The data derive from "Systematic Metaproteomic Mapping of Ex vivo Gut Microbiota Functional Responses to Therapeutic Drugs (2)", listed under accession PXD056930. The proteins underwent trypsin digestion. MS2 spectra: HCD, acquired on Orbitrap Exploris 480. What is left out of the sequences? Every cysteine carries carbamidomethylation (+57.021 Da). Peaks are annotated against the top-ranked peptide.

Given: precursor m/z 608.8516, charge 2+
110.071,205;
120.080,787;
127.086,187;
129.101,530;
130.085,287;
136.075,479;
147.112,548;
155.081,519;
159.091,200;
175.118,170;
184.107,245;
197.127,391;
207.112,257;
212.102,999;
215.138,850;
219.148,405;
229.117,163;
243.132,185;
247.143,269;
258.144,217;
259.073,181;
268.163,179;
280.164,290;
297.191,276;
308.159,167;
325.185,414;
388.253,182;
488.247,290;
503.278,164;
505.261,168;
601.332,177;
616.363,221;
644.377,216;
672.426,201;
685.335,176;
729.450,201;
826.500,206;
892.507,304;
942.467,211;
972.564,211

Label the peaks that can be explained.
147.112 is y1+ +K, 388.253 is y3+ +QL, 503.278 is y4+ +D, 616.363 is y5+ +I, 729.450 is y6+ +L, 892.507 is y7+ +Y, 325.185 is b3+ +PLN, 488.247 is b4+ +Y, 601.332 is b5+ +L, 129.101 is y1-H2O+, 130.085 is y1-NH3+, 308.159 is b3-NH3+, 297.191 is a3+, 505.261 is int(YLID), 136.075 is immonium Y

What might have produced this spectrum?
PLNYLIDQLK - very likely, 95%